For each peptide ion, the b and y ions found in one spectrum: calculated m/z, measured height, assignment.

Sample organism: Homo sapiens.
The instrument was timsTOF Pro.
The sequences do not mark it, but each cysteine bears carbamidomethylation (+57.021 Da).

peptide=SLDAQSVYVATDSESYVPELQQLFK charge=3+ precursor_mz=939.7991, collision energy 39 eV
501.785	71	y(8)++
551.319	100	y(9)++
602.278	67	b(6)
663.382	79	y(5)
701.346	71	b(7)
864.410	42	b(8)
905.509	26	y(7)
963.478	41	b(9)
1002.562	52	y(8)
1034.515	13	b(10)
1101.630	51	y(9)

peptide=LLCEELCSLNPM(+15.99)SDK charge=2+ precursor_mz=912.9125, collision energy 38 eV
387.206	100	b(3)
593.260	89	y(5)
645.291	50	b(5)
707.303	36	y(6)
758.375	77	b(6)
820.387	56	y(7)
907.419	53	y(8)
918.406	79	b(7)
1067.450	81	y(9)

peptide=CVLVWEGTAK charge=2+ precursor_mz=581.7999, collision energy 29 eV
260.106	45	b(2)
373.190	76	b(3)
505.262	23	y(5)
691.341	100	y(6)
787.381	45	b(6)
790.409	49	y(7)
903.493	28	y(8)
1002.562	33	y(9)

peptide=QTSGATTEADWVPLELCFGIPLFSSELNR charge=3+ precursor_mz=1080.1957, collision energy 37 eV
531.783	66	y(9)++
705.353	100	y(6)
847.379	69	b(9)
852.421	53	y(7)
1062.558	48	y(9)
1232.663	41	y(11)
1247.554	21	b(12)